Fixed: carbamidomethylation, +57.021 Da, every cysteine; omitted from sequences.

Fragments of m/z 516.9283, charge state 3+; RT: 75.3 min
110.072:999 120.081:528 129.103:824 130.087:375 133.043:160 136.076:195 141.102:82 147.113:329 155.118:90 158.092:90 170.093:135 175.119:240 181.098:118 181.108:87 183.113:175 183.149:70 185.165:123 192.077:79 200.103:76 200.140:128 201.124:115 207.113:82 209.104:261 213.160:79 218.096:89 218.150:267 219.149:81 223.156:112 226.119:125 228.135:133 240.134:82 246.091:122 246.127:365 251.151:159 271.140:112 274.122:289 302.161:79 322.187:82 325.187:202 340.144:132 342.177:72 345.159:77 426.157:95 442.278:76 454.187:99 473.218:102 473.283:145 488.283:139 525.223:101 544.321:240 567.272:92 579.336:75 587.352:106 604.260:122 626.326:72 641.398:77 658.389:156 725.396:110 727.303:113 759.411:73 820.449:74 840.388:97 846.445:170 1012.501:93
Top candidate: CIAQMVSSQAANIR
Certainty: 99%
Intensity explained: 20%
Bond coverage: 9 of 13
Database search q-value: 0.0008
Organism: Mus musculus
Interpreted peaks: 133.04 = a1; 158.09 = y1-NH3; 175.12 = y1; 246.13 = a2; 274.12 = b2; 345.16 = b3; 473.22 = b4; 473.28 = y4; 544.32 = y5; 604.26 = b5; 759.41 = y7; 846.45 = y8

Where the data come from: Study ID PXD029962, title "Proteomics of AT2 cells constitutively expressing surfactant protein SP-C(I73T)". Sampled organism(s): Mus musculus. Sample details: strain: C57BL/6J; material: isolated lung alveolar type 2 cells; genotype: Sftpc I73T knock-in with Emc3 deletion in AT2 cells (I73T/CreERT;Emc3 flox/flox). The digest was prepared with trypsin. MS/MS on Q Exactive HF, fragmentation by HCD.